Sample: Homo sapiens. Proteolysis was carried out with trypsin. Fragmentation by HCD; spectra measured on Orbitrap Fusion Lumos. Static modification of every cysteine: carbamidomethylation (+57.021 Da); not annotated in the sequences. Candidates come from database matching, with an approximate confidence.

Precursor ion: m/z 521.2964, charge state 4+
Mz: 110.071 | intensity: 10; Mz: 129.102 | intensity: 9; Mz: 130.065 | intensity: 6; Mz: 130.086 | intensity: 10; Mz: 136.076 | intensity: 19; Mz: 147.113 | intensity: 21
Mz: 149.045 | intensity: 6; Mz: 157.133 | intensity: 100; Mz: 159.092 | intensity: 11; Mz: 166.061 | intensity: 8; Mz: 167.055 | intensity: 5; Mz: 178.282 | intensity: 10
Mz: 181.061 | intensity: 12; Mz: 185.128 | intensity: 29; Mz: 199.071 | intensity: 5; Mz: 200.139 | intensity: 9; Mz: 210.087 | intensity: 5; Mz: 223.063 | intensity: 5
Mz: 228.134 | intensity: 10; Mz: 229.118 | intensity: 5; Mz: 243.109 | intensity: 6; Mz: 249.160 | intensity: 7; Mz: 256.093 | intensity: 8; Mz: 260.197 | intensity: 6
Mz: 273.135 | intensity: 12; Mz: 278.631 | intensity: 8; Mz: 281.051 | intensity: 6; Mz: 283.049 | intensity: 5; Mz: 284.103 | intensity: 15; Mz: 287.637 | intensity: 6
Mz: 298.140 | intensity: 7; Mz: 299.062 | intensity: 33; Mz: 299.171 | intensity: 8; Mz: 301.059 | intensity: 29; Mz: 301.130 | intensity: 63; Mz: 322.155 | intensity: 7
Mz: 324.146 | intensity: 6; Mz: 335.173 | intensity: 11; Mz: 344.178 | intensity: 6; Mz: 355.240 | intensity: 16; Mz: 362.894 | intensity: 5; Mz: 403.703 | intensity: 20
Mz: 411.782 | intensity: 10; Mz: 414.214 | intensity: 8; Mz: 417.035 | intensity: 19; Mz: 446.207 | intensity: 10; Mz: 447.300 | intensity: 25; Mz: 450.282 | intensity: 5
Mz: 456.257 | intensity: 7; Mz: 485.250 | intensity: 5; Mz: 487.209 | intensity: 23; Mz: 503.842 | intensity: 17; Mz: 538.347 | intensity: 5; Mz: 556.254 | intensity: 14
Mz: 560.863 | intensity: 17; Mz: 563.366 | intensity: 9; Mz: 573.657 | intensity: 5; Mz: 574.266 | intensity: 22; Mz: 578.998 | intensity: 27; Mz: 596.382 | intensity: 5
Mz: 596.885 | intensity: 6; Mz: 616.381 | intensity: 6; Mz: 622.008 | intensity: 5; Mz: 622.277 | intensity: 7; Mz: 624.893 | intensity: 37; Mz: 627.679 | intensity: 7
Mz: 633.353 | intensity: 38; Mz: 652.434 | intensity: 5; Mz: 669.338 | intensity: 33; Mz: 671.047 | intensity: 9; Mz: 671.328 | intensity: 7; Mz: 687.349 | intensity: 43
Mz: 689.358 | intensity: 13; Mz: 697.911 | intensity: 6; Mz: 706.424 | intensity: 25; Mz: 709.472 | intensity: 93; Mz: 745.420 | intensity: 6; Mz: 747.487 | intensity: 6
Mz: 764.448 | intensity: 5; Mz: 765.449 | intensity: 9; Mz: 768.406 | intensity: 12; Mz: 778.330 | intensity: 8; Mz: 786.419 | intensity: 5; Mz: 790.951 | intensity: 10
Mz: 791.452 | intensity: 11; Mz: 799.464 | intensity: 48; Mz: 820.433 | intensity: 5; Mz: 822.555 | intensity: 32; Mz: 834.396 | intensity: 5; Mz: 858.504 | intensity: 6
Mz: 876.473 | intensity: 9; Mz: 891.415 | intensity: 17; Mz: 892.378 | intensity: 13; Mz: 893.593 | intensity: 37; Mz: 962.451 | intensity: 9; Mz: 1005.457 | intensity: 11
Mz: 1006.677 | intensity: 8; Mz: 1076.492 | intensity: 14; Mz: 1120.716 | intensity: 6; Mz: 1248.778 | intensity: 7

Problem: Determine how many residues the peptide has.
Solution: 18 residues long.

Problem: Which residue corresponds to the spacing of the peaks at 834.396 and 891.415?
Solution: For a gap of 57.019, the match is glycine (G), with residue mass 57.021.

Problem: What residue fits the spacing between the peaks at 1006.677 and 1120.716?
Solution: A gap of 114.039 fits asparagine (N), residue mass 114.043.

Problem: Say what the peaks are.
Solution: H immonium at 110.071; y1-H2O at 129.102; y1-NH3 at 130.086; Y immonium at 136.076; y1 at 147.113; a2 at 157.133; W immonium at 159.092; b2 at 185.128; int NL-CO at 200.139; int NL at 228.134; int GAN at 243.109; y2 at 260.197; int YH-CO at 273.135; int ANL at 299.171; int YH at 301.130; int HW at 324.146; y6²⁺ at 355.240; y7²⁺ at 411.782; int LYH at 414.214; b7²⁺ at 446.207; y8²⁺ at 447.300; int PRPV at 450.282; b4 at 485.250; int YHW at 487.209; y9²⁺ at 503.842; y10²⁺ at 560.863; int PRPVI at 563.366; y15³⁺ at 578.998; y11²⁺ at 596.382; y11²⁺ iso1 at 596.885; y12-NH3²⁺ at 616.381; y12²⁺ at 624.893; y16³⁺ at 633.353; y17³⁺ at 671.047; b5 at 671.328; b12²⁺ at 687.349; y13-NH3²⁺ at 697.911; y13²⁺ at 706.424; y6 at 709.472; y14-NH3²⁺ at 790.951; y14-NH3²⁺ iso1 at 791.452; y14²⁺ at 799.464; y7 at 822.555; b6 at 834.396; b7 at 891.415; y8 at 893.593; b8 at 962.451; y9 at 1006.677; b9 at 1076.492; y10 at 1120.716; y12 at 1248.778

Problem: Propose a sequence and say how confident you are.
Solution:
- ALYHWYGANLALPRPVIK	99%

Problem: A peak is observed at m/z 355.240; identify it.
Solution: m/z 355.240 is y6²⁺: the last 6 residues (PRPVIK), charge 2+.

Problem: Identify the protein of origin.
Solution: Ubiquitin carboxyl-terminal hydrolase 32 (USP32, Q8NFA0), residues 569 to 586.

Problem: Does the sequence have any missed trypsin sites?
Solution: No site was missed.